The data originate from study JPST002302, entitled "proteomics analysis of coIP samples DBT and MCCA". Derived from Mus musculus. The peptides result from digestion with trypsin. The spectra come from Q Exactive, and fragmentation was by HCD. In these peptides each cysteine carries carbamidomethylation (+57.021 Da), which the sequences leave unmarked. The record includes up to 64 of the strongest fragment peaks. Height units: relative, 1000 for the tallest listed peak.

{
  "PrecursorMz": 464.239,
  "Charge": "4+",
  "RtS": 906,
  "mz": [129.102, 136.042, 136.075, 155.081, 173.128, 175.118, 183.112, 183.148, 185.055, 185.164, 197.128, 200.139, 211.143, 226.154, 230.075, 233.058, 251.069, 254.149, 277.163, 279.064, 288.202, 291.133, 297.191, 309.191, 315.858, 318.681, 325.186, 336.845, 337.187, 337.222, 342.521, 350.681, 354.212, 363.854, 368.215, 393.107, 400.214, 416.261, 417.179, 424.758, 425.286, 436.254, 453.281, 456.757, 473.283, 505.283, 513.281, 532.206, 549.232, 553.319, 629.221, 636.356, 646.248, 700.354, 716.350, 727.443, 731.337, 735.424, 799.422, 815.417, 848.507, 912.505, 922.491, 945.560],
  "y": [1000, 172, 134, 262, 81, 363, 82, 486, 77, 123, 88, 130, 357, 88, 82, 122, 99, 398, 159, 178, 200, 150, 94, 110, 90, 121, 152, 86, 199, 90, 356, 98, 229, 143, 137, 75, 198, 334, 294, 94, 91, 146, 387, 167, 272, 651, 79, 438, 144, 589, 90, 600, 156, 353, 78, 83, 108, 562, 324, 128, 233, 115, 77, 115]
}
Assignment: KAPGVM[+31.9898]DNPLVM[+15.9949]HQLR (85%)
Modifications: dioxidation on M6 and oxidation on M12
Chemical formula: C78H132N24O24S2
Cleavages seen: 13 of 15
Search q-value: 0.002
From protein: Myosin-6 (Myh6, Q02566)
Location: 681-696
Peak identities: {"y1": 175.118, "y2": 288.202, "y3": 416.261, "y4": 553.319, "y4++": 277.163, "y5": 700.354, "y5++": 350.681, "y6": 799.422, "y6++": 400.214, "y7": 912.505, "y7++": 456.757, "y8++": 505.283, "y8+++": 337.187, "b2": 200.139, "b3": 297.191, "b4": 354.212, "b5": 453.281, "b7": 731.337, "y5-CH4SO": 636.356, "y5-CH4SO++": 318.681, "y6-CH4SO": 735.424, "y6-CH4SO++": 368.215, "y7-CH4SO": 848.507, "y7-CH4SO++": 424.758, "y8-CH4SO": 945.560, "y8-CH4SO++": 473.283, "b2-NH3": 183.112, "b5-NH3": 436.254, "a5": 425.286, "int. PGV": 254.149, "int. NPL": 325.186, "int. M[+31.9898]DN": 393.107, "int. PGVM[+31.9898]": 417.179, "int. PGVM[+31.9898]D": 532.206, "int. PGVM[+31.9898]DN": 646.248}